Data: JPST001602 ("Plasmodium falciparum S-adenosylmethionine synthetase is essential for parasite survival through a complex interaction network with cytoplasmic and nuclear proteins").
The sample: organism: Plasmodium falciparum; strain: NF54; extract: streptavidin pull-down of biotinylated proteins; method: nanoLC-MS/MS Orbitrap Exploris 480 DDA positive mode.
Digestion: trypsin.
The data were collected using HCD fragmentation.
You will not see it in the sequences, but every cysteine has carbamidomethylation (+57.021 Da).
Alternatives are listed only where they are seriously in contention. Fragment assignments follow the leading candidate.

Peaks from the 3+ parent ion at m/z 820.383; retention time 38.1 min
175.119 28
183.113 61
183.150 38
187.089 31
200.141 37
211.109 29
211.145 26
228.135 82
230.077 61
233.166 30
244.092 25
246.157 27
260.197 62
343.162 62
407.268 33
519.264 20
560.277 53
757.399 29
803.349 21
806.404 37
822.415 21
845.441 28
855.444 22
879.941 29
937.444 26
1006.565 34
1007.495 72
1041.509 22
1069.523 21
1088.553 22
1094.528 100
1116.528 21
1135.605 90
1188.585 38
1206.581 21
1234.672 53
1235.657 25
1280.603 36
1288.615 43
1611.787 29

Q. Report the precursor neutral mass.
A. The expression (m/z − 1.00728) × 3 evaluates to 2458.127 Da.

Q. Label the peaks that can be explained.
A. y2+ 260.20 | y3+ 407.27 | y8+ 1006.57 | y9+ 1135.61 | y10+ 1234.67 | y13+ 1611.79 | y13++ 806.40 | y14++ 879.94 | y15++ 937.44 | b2+ 228.14 | b3+ 343.16 | b2-NH3+ 211.11 | a2+ 200.14

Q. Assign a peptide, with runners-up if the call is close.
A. LNDNEDFDDFVEDEKNLFIK (confidence 0.99)

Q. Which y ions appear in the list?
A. y2, y3, y8, y9, y10, y13, y14 and y15.

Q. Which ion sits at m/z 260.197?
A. Peak m/z 260.197 -> y2+: the last 2 residues (IK), charge 1+.

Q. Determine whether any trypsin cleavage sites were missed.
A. 1, located after K15.

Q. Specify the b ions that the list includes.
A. b2 and b3.